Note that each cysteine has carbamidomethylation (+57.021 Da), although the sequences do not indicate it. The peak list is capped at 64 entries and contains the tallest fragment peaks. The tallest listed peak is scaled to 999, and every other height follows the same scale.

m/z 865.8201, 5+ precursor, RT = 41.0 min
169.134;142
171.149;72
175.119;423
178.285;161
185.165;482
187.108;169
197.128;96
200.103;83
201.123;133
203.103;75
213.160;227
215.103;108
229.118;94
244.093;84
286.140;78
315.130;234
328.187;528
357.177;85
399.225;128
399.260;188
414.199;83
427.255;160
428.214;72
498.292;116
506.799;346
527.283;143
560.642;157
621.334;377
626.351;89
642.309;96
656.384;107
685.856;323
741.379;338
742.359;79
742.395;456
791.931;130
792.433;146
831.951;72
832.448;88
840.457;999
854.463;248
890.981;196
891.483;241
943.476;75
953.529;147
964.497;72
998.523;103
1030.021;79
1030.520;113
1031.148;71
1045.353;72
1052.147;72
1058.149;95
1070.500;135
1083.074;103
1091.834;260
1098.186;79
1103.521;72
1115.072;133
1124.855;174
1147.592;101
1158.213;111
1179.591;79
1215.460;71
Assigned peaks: 169.134 = int PV-CO; 175.119 = y(1); 185.165 = a(2); 187.108 = int VD-CO; 197.128 = int PV; 200.103 = int AQ; 201.123 = int VT; 213.160 = b(2); 215.103 = int VD; 229.118 = int DL; 244.093 = int QD; 286.140 = int DVA; 315.130 = int AQD; 328.187 = b(3); 357.177 = int QDL; 399.225 = int VIEG; 399.260 = a(4); 414.199 = int DVAQ; 427.255 = b(4); 428.214 = int AQDL; 498.292 = b(5); 506.799 = y(8)^2; 560.642 = y(15)^3; 621.334 = y(11)^2; 626.351 = b(6); 656.384 = y(5); 685.856 = y(12)^2; 741.379 = b(7); 742.395 = y(13)^2; 791.931 = y(14)^2; 792.433 = y(14)^2 isotope; 831.951 = y(15)-NH3^2; 832.448 = y(15)-NH3^2 isotope; 840.457 = y(15)^2; 854.463 = b(8); 890.981 = y(16)^2; 891.483 = y(16)^2 isotope; 953.529 = b(9); 964.497 = y(17)^2; 1030.021 = y(18)^2; 1030.520 = y(18)^2 isotope; 1058.149 = y(28)^3; 1083.074 = y(20)-CH4SO^2; 1091.834 = y(29)^3; 1115.072 = y(20)^2; 1124.855 = y(30)^3; 1147.592 = y(21)-CH4SO^2; 1179.591 = y(21)^2
Candidate sequences:
1. LVDVAQDLVVTEDDCGTHEGIMM[Oxidation]TPVIEGGDVKEPLRDR (0.90)
2. LVDVAQDLVVTEDDCGTHEGIM[Oxidation]MTPVIEGGDVKEPLRDR (0.10)
The doubt is over which residue is modified.
Modified residues: oxidation on M23
Monoisotopic mass: 4324.0661 Da
Mass error: -0.5 ppm
Bonds covered: 23 of 38
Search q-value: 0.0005
Organism: Escherichia coli
Order not fixed by the main ion series: L1-V2, E12-H18, G20-I21, G29-D31, V32-E34, P35-D38

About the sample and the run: Sample from Escherichia coli. The sample: run type: fraction series; strain: K12; material: affinity pull-down eluate from cell lysate; genotype: SPA-tagged yacL; treatment: anti-FLAG pull-down, bait YacL; extract: sulfo-SDA crosslinked tryptic peptides, peptide size exclusion fraction; fraction: SEC fraction 06. Peptides were produced with trypsin as the protease. The peptides were measured on Orbitrap Fusion Lumos.